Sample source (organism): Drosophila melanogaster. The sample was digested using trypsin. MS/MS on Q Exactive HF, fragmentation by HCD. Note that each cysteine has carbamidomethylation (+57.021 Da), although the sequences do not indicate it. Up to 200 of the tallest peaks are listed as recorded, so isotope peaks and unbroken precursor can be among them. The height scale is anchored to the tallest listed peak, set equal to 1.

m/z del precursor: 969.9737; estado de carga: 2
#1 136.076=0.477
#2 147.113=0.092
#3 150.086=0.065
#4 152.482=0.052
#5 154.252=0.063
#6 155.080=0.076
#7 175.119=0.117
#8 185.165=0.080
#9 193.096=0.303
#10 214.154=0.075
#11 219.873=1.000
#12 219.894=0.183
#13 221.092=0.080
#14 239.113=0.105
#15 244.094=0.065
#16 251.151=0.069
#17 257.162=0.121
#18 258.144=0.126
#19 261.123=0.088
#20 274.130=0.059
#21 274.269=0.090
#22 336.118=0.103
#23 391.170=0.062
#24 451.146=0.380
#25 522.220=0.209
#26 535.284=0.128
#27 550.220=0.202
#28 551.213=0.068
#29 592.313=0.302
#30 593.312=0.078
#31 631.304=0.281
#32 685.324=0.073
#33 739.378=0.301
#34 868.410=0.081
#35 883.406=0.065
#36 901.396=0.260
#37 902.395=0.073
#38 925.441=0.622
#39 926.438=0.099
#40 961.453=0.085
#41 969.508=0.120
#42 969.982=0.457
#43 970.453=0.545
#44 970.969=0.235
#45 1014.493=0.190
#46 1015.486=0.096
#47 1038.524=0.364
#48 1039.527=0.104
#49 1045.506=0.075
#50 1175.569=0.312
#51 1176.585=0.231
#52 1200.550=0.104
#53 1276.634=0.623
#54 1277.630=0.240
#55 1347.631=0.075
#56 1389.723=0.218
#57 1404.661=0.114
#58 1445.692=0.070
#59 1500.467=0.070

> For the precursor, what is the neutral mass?
From (m/z − 1.00728) × 2 we get 1937.933 Da.

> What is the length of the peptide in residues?
It has 17 residues.

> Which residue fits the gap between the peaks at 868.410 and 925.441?
The peaks are 57.031 apart, matching glycine (G) with residue mass 57.021.

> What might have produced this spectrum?
GYDDVITHLGEFGPYQK (very likely, 90%)

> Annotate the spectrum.
1276.634 (y11); 925.441 (y8); 136.076 (imm Y); 451.146 (b4); 1038.524 (y9); 1175.569 (y10); 193.096 (a2); 592.313 (y5); 739.378 (y6); 901.396 (b8); 1277.630 (y11 isotope); 1389.723 (y12); 522.220 (a5); 550.220 (b5); 1014.493 (b9); 535.284 (y4); 258.144 (y2-NH3); 257.162 (y2-H2O); 1404.661 (b13); 239.113 (int TH); 1200.550 (b11); 1039.527 (y9 isotope); 336.118 (b3); 926.438 (y8 isotope); 147.113 (y1); 261.123 (int PY); 961.453 (precursor-NH3++); 868.410 (y7); 221.092 (b2); 593.312 (y5 isotope); 155.080 (int GP); 1347.631 (b12); 902.395 (b8 isotope); 251.151 (int HL); 883.406 (b8-H2O)

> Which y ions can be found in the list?
y1, y4, y5, y6, y7, y8, y9, y10, y11 and y12.

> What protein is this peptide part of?
Organic cation transporter protein (Orct, Q9VCA2), residues 2 to 18.

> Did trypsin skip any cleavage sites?
It has none.

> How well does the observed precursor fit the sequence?
The calculated m/z comes out at 969.9652, for an error of +8.7 ppm.